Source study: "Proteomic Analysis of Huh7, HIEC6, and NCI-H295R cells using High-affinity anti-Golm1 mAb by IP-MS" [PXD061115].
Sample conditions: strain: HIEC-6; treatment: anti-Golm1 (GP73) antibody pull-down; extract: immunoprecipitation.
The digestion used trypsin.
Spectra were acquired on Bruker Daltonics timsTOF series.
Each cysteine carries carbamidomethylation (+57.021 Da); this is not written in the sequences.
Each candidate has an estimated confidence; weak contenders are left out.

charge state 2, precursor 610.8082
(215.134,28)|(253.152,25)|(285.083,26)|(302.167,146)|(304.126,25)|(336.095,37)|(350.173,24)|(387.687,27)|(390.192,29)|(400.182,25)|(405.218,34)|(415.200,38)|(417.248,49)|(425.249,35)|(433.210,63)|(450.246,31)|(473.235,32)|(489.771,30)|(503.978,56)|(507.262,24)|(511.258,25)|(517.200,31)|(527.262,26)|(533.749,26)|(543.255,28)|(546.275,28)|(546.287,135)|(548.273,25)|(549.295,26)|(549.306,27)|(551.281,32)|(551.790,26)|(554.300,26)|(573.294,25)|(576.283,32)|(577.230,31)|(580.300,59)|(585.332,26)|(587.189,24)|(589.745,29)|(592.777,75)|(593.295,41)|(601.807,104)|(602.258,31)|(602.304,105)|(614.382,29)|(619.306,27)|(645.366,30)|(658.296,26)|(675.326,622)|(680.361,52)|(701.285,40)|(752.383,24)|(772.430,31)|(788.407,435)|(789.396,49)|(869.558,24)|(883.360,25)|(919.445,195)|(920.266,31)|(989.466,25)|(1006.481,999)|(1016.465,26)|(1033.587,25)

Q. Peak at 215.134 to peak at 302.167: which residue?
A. The residue matching the gap of 87.033 is serine (S), residue mass 87.032.

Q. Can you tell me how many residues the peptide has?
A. 10 residues.

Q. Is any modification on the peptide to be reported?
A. No modification to report.

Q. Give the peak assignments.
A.
  417.248 y3+ +EIR
  788.407 y6+ +IEE
  919.445 y7+ +M
  1006.481 y8+ +S
  215.134 b2+ +TL
  302.167 b3+ +S
  433.210 b4+ +M
  546.287 b5+ +I
  675.326 b6+ +E
  658.296 y5-NH3+
  989.466 y8-NH3+
  551.281 y9-H2O++
  415.200 b4-H2O+
  601.807 p-H2O++
  602.304 p-NH3++

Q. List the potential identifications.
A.
- TLSMIEEEIR, probability 0.99

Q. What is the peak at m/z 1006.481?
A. The annotation at m/z 1006.481 is y8+, which stands for the last 8 residues (SMIEEEIR), charge 1+.

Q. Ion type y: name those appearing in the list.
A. y3, y6, y7 and y8.

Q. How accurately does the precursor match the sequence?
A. The error is -8.2 ppm relative to the theoretical m/z of 610.8132.